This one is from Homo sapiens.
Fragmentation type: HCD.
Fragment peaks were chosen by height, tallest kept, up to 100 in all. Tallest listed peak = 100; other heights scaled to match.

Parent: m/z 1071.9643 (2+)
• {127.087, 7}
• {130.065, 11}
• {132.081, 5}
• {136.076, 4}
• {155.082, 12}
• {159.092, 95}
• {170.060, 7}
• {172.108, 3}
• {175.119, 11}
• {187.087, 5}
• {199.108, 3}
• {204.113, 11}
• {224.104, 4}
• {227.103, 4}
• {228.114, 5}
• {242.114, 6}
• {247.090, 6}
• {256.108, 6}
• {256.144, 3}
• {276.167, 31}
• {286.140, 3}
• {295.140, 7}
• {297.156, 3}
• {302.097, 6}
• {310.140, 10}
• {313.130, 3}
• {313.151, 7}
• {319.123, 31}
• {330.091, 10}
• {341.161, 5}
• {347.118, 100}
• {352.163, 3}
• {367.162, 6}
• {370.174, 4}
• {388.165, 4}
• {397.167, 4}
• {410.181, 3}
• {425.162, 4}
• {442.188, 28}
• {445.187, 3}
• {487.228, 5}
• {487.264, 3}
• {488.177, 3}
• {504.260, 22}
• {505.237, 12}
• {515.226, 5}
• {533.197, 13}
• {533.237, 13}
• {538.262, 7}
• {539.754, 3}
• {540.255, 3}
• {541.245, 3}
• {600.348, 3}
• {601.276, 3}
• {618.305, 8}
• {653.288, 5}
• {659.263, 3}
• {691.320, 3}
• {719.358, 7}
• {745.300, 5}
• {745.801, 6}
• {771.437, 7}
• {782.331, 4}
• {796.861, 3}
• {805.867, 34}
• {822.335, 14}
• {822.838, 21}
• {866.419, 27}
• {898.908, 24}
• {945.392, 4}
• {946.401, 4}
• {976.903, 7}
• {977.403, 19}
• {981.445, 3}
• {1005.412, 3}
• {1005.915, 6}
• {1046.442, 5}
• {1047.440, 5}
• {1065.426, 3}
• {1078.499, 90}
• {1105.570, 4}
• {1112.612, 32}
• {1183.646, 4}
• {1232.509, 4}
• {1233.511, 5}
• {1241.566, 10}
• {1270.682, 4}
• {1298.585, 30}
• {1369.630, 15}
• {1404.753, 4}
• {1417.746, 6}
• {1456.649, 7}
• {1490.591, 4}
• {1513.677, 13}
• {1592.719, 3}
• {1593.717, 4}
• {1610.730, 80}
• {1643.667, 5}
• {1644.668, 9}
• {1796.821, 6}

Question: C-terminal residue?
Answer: It is arginine (R).

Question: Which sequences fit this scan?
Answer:
  WC(+57.02)WPGSAGYPDFTNPTMR: near certain

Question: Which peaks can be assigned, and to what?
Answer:
  347.118 b2
  159.092 imm. W
  1078.499 y9
  1610.730 y15
  805.867 y15++
  319.123 a2
  1298.585 y11
  866.419 y7
  898.908 y16++
  504.260 y4
  1369.630 y12
  533.197 b3
  1513.677 y14
  533.237 internal-PGSAGY
  155.082 internal-PG
  175.119 y1
  1241.566 y10
  618.305 y5
  1456.649 y13
  295.140 internal-TNP-H2O
  313.151 internal-TNP
  719.358 y6
  127.087 internal-PG-CO
  242.114 internal-PGS
  1796.821 y16
  341.161 internal-WPG
  370.174 internal-PGSAG
  1593.717 y15-H2O isotope
  136.076 imm. Y
  224.104 internal-PGS-H2O
  1065.426 b9
  540.255 y9++ isotope
  539.754 y9++
  981.445 y8
  601.276 y5-NH3
  1592.719 y15-H2O
  796.861 y15-H2O++
  199.108 internal-PT

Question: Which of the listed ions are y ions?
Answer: y1, y4, y5, y6, y7, y8, y9, y10, y11, y12, y13, y14, y15 and y16.

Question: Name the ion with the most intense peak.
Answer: The annotation at m/z 347.118 is b2, which stands for the first 2 residues (WC), charge 1+.

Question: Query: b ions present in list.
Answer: b2, b3 and b9.

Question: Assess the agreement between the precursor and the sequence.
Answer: From the calculated m/z, 1071.9617, an error of +2.5 ppm follows.